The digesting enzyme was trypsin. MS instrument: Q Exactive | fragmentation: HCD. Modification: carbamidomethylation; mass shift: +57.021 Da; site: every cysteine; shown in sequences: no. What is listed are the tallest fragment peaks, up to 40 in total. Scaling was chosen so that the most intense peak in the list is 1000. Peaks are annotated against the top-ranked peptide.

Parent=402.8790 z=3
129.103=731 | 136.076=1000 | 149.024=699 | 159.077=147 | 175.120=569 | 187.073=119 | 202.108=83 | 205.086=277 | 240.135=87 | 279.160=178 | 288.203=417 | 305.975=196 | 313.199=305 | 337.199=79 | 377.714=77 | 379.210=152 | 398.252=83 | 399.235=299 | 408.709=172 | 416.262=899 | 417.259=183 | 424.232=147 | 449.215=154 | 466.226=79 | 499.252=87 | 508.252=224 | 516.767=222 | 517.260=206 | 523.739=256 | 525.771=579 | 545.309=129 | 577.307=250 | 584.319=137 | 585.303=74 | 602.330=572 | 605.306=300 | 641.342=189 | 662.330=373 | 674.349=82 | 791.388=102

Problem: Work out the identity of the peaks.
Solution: y1 at 175.120; y2 at 288.203; y3 at 416.262; y4 at 545.309; y5 at 602.330; y8^2 at 525.771; b3 at 313.199; b5 at 605.306; b6 at 662.330; b9^2 at 516.767; y3-H2O at 398.252; y3-NH3 at 399.235; y5-H2O at 584.319; y5-NH3 at 585.303; y8-NH3^2 at 517.260; b9-NH3^2 at 508.252; a2 at 129.103; a5 at 577.307; internal EG-CO at 159.077; internal EG at 187.073; internal RYE at 449.215; imm Y at 136.076

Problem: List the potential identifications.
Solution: GVRYEGEQIR
Certainty: 99%